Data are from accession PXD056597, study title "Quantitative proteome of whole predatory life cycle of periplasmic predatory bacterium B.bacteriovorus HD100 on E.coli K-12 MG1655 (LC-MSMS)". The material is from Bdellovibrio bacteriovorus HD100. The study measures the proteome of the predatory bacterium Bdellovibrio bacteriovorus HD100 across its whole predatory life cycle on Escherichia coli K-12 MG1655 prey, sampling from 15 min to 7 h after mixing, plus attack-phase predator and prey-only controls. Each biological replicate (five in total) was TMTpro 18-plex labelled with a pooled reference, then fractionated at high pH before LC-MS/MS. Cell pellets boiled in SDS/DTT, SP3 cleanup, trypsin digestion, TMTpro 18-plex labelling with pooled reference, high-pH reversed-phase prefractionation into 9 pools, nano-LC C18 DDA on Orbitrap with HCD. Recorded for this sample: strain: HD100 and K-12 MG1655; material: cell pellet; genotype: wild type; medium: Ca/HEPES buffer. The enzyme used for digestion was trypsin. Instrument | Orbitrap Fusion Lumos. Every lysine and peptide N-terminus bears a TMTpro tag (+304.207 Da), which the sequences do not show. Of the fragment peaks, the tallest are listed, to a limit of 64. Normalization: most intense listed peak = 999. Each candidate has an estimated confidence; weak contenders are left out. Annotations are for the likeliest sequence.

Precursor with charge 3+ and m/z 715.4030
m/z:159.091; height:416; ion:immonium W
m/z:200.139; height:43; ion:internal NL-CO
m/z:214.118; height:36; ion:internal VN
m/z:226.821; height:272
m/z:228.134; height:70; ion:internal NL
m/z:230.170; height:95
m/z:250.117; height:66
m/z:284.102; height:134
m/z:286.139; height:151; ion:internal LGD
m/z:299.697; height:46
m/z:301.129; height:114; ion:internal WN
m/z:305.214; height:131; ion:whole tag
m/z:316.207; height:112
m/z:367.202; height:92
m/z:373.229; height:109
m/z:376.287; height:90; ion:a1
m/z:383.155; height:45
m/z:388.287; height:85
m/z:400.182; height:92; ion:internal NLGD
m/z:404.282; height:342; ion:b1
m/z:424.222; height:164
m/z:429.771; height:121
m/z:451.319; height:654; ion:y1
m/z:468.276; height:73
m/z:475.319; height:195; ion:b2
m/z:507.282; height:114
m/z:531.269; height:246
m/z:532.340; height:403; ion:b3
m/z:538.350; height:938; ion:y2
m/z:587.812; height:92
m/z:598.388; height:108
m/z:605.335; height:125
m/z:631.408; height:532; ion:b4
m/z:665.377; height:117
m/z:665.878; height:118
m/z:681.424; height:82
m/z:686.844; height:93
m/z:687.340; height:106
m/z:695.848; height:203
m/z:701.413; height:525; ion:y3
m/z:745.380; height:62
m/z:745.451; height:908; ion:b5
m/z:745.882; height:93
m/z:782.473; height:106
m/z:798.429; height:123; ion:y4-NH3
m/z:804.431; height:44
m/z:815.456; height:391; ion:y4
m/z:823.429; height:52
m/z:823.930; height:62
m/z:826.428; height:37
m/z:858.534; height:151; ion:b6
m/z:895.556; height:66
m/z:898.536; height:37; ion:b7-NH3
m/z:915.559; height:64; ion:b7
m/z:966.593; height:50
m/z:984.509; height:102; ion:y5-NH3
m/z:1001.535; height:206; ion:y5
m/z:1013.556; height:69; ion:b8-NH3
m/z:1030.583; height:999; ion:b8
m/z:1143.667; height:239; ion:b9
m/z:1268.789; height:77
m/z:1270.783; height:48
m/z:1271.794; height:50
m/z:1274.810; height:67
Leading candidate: VAGVNLGDIWNYSK [99%]
Modifications: only the fixed ones
Calculated mass: 2143.1923 Da
Precursor error: -2.4 ppm
Matched intensity: 69%
Backbone bonds with an ion: 13 of 13
Precursor neutral mass: 2143.187 Da
Order not shown by the fragments: none